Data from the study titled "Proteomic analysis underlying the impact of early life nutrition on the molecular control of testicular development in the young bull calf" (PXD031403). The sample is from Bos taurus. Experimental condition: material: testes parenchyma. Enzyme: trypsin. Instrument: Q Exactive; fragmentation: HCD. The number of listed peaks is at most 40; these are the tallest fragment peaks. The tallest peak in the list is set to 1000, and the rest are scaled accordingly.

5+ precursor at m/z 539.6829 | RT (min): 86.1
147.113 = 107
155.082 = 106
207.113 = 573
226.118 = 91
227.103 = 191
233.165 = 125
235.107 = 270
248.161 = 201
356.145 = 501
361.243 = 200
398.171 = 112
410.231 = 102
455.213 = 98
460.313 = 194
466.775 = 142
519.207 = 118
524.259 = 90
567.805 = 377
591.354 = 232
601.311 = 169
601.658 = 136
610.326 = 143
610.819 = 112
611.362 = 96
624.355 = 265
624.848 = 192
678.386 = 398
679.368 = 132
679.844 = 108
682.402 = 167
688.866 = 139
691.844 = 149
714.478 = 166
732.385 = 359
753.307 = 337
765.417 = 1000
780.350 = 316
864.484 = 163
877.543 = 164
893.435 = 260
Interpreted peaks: 226.118 = internal PGA; 410.231 = y6++; 466.775 = y7++; 524.259 = b10++; 567.805 = y9++; 611.362 = y4+; 682.402 = y5+; 688.866 = y11++; 732.385 = y12++; 780.350 = b7+; 893.435 = b8+
Suggested sequence: AVEHLDDLPGALSELSDLHAHK(cm)LR [0.35]
Measured neutral mass: 2693.378 Da